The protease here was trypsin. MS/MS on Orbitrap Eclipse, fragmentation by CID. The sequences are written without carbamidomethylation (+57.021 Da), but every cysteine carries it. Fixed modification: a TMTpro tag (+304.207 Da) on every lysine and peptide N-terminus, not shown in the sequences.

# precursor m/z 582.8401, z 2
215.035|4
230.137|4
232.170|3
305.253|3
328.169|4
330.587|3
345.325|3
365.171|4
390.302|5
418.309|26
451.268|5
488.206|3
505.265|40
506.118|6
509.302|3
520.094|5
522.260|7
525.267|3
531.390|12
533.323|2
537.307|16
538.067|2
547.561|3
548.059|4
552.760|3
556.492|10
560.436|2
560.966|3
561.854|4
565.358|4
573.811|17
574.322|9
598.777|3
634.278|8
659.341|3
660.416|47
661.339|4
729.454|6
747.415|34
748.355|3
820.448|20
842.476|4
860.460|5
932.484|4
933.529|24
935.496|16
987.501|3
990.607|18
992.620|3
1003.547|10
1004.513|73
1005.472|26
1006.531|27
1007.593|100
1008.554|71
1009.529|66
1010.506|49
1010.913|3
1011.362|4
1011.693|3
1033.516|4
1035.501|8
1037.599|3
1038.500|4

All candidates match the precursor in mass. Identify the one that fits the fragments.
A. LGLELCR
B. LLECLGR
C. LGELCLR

B, which is LLECLGR.

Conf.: 99%
Fragment matches: a1 at 390.302, b1 at 418.309, y4-NH3 at 488.206, y4 at 505.265, b2 at 531.390, precursor-H2O²⁺ at 573.811, precursor-NH3²⁺ at 574.322, y5 at 634.278, b3 at 660.416, b4 at 820.448, b5 at 933.529